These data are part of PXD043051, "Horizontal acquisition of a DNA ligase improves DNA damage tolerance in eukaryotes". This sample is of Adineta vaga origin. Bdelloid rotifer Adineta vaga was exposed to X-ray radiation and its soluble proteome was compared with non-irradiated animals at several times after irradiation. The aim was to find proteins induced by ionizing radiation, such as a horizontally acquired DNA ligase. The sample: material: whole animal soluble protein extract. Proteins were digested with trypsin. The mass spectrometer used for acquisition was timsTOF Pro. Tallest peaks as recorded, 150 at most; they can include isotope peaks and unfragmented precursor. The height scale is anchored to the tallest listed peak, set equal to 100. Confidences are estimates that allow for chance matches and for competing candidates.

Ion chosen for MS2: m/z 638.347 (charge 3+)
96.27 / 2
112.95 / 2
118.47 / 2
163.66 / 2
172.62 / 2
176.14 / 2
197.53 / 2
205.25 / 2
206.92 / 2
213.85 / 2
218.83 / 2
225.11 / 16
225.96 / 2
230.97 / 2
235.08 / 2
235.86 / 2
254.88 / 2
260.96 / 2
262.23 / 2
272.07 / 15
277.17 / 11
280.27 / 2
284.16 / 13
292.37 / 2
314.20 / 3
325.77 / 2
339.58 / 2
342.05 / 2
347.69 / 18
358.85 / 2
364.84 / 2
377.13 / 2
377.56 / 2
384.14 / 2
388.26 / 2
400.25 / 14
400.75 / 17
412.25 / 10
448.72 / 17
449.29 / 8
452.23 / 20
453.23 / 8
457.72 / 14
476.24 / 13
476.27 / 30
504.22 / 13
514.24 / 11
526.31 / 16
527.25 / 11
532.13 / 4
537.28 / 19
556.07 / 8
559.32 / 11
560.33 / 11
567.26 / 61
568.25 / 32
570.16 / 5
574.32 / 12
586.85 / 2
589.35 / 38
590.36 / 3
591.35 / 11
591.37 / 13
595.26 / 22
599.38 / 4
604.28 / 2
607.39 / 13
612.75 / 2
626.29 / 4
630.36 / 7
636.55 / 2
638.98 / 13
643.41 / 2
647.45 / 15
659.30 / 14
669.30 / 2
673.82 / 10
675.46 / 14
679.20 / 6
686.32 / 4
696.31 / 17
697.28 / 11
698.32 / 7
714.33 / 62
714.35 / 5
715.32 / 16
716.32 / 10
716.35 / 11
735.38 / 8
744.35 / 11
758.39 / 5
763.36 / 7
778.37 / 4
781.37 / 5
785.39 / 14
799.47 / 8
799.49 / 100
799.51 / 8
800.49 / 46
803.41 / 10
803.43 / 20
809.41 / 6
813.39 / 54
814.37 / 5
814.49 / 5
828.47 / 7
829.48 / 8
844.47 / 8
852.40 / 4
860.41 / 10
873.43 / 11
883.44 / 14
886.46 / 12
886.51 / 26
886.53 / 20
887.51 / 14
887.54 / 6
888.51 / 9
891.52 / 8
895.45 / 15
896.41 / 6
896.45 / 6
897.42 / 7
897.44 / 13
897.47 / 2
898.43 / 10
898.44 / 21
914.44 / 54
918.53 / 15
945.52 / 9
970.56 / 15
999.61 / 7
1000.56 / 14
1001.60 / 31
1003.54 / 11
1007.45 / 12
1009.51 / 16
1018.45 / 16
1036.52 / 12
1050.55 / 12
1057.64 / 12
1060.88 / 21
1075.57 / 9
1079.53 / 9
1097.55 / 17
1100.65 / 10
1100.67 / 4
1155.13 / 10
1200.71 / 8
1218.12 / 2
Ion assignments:
* 476.27 = y4
* 589.35 = y5 +I
* 799.49 = y7 +PI
* 400.25 = y7^2
* 886.51 = y8 +S
* 999.61 = y9 +L
* 1100.65 = y10 +T
* 452.23 = b4
* 567.26 = b5 +D
* 714.33 = b6 +F
* 813.39 = b7 +V
* 914.44 = b8 +T
* 457.72 = b8^2
* 591.37 = y11-18^2
* 696.31 = b6-18
* 897.42 = b8-17
* 448.72 = b8-18^2
* 1009.51 = b9-18
* 1097.55 = b10-17
* 785.39 = a7
* 526.31 = PIIMA internal
* 453.23 = b4 13C
* 590.36 = y5 13C
* 715.32 = b6 13C
* 716.32 = b6 13C2
* 800.49 = y7 13C
* 887.51 = y8 13C
* 888.51 = y8 13C2
Putative peptide: HSLNDFVTLSPIIMAVR (very high)
Elemental formula: C86H141N23O24S
Cleavages seen: 9 of 16
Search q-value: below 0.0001